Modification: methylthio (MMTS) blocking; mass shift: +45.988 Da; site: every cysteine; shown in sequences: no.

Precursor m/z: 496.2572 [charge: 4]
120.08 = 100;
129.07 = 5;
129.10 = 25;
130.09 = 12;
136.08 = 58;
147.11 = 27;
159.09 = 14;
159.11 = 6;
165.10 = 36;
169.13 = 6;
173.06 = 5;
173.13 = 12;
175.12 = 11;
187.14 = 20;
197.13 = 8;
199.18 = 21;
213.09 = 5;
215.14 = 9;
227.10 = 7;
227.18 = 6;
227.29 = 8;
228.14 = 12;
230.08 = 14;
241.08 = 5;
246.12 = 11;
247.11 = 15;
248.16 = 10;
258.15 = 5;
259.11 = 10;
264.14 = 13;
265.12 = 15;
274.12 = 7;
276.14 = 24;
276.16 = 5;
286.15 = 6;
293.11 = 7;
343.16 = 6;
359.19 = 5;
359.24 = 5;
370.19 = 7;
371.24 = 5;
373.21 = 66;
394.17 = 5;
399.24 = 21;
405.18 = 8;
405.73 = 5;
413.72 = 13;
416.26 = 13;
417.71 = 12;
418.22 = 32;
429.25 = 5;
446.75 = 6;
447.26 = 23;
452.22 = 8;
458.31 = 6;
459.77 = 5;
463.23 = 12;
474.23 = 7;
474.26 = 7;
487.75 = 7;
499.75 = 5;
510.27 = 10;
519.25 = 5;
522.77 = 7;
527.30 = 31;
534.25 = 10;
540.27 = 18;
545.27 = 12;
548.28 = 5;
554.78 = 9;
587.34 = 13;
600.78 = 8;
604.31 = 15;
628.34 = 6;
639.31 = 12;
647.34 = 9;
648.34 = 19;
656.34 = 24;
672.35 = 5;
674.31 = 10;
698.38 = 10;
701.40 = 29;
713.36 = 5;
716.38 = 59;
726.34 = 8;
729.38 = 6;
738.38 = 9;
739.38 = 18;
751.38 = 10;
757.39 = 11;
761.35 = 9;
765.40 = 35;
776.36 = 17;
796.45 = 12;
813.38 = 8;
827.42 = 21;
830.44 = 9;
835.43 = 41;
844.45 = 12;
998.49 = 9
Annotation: y3 at 373.21; Imm-Y at 136.08; y7 at 835.43; y7²⁺ at 418.22; b4 at 527.30; y1 at 147.11; y1-H2O at 129.10; b5 at 656.34; b3 at 399.24; b6-H2O at 739.38; y10-H2O²⁺ at 604.31; internal PVEH at 463.23; y1-NH3 at 130.09; y5 at 639.31; b6 at 757.39; y4 at 510.27; y9-H2O²⁺ at 554.78; y8 at 998.49; y6 at 738.38; b6-H2O²⁺ at 370.19; b2 at 286.15; a5 at 628.34; y2-H2O at 258.15; b11²⁺ at 672.35; y2 at 276.16; a3 at 371.24; y8²⁺ at 499.75
Hits:
1) RELQETVQYPVEHPEK (secure)
Modified residues: none
Formula: C87H136N24O29
Precursor error: +4.6 ppm
Explained intensity: 34%
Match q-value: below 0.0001

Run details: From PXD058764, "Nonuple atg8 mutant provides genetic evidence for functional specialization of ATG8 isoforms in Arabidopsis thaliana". The sample was obtained from Arabidopsis thaliana. Recorded for this sample: strain: Col-0; material: seedlings, 7-day-old; extract: streptavidin pull-down of biotinylated proteins, on-bead trypsin digest. The protein sample was treated with trypsin for digestion. Spectra from Orbitrap Exploris 480, fragmentation method HCD.